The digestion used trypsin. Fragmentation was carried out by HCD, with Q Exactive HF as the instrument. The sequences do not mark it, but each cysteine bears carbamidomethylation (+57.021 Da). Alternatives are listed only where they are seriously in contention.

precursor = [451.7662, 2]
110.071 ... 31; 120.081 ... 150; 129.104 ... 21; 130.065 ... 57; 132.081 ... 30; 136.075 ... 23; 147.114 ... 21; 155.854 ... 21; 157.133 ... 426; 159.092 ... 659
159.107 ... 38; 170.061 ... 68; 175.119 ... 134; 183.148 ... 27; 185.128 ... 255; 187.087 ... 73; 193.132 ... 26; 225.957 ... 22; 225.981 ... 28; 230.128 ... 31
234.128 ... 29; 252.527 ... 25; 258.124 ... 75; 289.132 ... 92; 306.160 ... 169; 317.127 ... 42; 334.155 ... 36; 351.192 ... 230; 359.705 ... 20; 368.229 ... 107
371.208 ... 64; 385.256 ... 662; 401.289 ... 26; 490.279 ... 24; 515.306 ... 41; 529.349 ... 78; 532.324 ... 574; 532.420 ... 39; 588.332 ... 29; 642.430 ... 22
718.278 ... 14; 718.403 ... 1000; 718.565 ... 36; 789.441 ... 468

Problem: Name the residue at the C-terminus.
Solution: The residue is arginine (R).

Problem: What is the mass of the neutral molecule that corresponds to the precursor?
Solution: Evaluating 2 × (m/z − 1.00728) gives 901.518 Da.

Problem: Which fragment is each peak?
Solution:
ion	m/z
y1 +R	175.119
y3 +PI	385.256
y4 +F	532.324
y5 +W	718.403
y5(2+)	359.705
y6 +A	789.441
b2 +LA	185.128
b3 +W	371.208
y3-17	368.229
y5-17(2+)	351.192
a2	157.133
internal AW-28	230.128
internal AW	258.124
internal WF-28	306.160
internal WF	334.155
immonium F	120.081
immonium W	159.092

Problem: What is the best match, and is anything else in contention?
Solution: LAWFPIR
ID confidence: confident, 99%

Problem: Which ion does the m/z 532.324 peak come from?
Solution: mz=532.324; ion=y4; description=the last 4 residues (FPIR), charge 1+

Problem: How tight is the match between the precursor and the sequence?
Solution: +0.5 ppm, based on a calculated m/z of 451.7660.

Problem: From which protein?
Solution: Dysferlin, limb girdle muscular dystrophy 2B (autosomal recessive) (DYSF, A0A8D3DRZ6), residues 1262 to 1268; the same sequence is also encoded elsewhere (other genes: 1).

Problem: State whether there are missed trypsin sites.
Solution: No, none.